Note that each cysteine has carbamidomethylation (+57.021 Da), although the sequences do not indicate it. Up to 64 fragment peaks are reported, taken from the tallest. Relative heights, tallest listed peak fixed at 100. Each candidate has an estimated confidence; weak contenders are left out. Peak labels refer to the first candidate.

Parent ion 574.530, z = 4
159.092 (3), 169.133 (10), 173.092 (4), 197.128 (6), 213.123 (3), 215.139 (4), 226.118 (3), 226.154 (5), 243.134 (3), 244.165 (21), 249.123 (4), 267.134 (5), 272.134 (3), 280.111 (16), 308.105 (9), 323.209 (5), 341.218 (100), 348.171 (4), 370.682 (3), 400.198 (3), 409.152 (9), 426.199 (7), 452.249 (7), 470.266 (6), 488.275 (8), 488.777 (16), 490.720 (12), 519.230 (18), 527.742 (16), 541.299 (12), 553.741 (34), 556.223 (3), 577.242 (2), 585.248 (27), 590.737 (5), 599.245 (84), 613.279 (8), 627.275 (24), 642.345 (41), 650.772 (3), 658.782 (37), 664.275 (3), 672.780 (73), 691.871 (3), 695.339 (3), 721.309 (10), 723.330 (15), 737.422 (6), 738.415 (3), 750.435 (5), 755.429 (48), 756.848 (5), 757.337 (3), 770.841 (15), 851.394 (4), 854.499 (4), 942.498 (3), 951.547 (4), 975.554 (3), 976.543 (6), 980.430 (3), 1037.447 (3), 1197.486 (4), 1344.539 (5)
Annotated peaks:
y2 +PK 244.165
y3 +P 341.218
y4 +E 470.266
y5 +A 541.299
y6 +T 642.345
y7 +L 755.429
y8 +V 854.499
y9 +P 951.547
b2 +DR 272.134
b3 +Q 400.198
b5 +WH 723.330
b6 +Q 851.394
b6(2+) 426.199
b7 +E 980.430
b7(2+) 490.720
b8 +G 1037.447
b8(2+) 519.230
b9 +C 1197.486
b9(2+) 599.245
b10 +F 1344.539
b10(2+) 672.780
b11(2+) +P 721.309
b12(2+) +V 770.841
y2-H2O 226.154
y3-H2O 323.209
y4-H2O 452.249
y7-H2O 737.422
b9-NH3(2+) 590.737
b10-NH3(2+) 664.275
a5 695.339
internal PV-CO 169.133
internal TA 173.092
internal PV 197.128
internal LT 215.139
internal CF-CO 280.111
internal CF 308.105
immonium W 159.092
Candidate sequences: {"DRQWHQEGCFPVLTAEPPK": "99%"}
Modifications: only the fixed ones
Molecular formula: C102H151N29O30S
Intensity explained: 71%
Bonds covered: 15 of 18
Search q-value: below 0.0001
Protein: Beta-crystallin B1 (Crybb1, Q9WVJ5)
Location: 232-250
Protein's organism: Mus musculus
Residues the ladder does not order: D1-R2, W4-H5, P18-K19

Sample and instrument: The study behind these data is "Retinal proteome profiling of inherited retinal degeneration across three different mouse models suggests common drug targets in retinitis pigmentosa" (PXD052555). Origin (species): Mus musculus. Recorded for this sample: material: retina; genotype: Pde6b rd10 homozygous; health: retinitis pigmentosa model; time: postnatal day 38; setting: dark rearing to postnatal day 28, then cyclic light rearing for 9 days; sex: female. Protease for the digest: trypsin. Fragmentation was carried out by HCD, with Q Exactive as the instrument.